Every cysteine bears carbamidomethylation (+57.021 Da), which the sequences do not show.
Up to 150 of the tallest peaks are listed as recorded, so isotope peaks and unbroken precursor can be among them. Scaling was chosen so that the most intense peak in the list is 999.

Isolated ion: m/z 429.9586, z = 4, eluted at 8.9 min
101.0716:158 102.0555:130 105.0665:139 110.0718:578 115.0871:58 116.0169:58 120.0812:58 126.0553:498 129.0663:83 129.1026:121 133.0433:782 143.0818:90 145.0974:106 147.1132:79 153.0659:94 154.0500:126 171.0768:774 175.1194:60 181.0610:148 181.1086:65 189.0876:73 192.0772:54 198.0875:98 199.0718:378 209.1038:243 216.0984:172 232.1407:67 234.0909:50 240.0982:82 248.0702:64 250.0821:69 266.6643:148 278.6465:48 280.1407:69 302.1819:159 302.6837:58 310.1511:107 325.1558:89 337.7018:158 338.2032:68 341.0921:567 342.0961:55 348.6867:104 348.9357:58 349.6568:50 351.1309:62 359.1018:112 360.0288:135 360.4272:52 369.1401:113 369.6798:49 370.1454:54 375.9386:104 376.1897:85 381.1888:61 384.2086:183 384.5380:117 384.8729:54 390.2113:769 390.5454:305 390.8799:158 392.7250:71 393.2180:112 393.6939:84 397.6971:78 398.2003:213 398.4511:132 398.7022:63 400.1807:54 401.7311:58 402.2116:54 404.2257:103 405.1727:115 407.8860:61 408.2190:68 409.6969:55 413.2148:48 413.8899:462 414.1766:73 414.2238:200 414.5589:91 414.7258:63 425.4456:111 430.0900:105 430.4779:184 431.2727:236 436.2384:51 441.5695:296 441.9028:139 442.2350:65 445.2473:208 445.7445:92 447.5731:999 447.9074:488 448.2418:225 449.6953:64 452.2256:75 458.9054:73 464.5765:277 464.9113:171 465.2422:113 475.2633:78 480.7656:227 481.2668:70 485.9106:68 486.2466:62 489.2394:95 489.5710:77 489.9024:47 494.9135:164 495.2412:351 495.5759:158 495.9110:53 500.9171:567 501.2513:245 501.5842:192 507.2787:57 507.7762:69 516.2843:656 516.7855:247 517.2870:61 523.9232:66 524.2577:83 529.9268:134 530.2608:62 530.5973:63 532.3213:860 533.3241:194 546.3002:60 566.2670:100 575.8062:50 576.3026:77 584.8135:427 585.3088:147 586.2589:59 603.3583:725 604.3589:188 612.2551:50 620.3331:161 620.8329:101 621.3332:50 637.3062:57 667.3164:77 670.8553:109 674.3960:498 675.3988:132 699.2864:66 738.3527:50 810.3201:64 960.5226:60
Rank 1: ESCTAHAASQAATQRK (prob. 0.99)
Chemical formula: C67H113N25O26S
Calculated mass: 1715.8009 Da
Matched intensity: 62%
Protein: G2 and S phase-expressed protein 1 (GTSE1, Q9NYZ3)
Position in protein: 215-230
Order taken from the database: T13-R15
Matched peaks: 447.5731 y13^3+, 532.3213 y4, 133.0433 immonium C(cam), 390.2113 y11^3+, 603.3583 y5, 516.2843 y10^2+, 110.0718 immonium H, 500.9171 y14^3+, 674.3960 y6, 447.9074 y13^3+ isotope, 413.8899 y12^3+, 584.8135 y11^2+, 199.0718 b2-18, 390.5454 y11^3+ isotope, 516.7855 y10^2+ isotope, 501.2513 y14^3+ isotope, 209.1038 int(AH), 480.7656 y9^2+, 448.2418 y13^3+ 2nd isotope, 445.2473 y8^2+, 414.2238 y12^3+ isotope, 533.3241 y4 isotope, 501.5842 y14^3+ 2nd isotope, 604.3589 y5 isotope, 216.0984 int(SQ), 620.3331 y12^2+, 302.1819 y5^2+, 390.8799 y11^3+ 2nd isotope, 101.0716 immonium Q, 337.7018 y6^2+, 266.6643 y4^2+, 529.9268 y15^3+, 675.3988 y6 isotope, 102.0555 a1, 129.1026 y1-18, 393.2180 y7-17^2+, 359.1018 b3-18, 670.8553 y13^2+, 310.1511 int(TAH), 375.9386 y14^4+, 620.8329 y12^2+ isotope, 198.0875 int(SQ-18), 445.7445 y8^2+ isotope, 414.5589 y12^3+ 2nd isotope, 143.0818 int(AA), 376.1897 y14^4+ isotope, 147.1132 y1, 397.6971 y15^4+, 576.3026 y11-17^2+, 189.0876 a2, 392.7250 y7-18^2+, 481.2668 y9^2+ isotope, 507.7762 y10-17^2+, 280.1407 int(AHA), 338.2032 y6^2+ isotope, 699.2864 b14-17^2+, 181.1086 int(AH-28), 810.3201 b8-18, 248.0702 int(SC), 530.5973 y15^3+ 2nd isotope, 530.2608 y15^3+ isotope, 517.2870 y10^2+ 2nd isotope, 381.1888 int(TAHA), 960.5226 y9, 302.6837 y5^2+ isotope, 115.0871 int(AA-28), 401.7311 y7^2+, 507.2787 y10-18^2+, 436.2384 y8-18^2+, 575.8062 y11-18^2+, 621.3332 y12^2+ 2nd isotope

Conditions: Origin (species): Homo sapiens. Experimental condition: strain: U2OS; material: cells; method: Q Exactive HF. enzyme=trypsin. Fragmentation mode: HCD.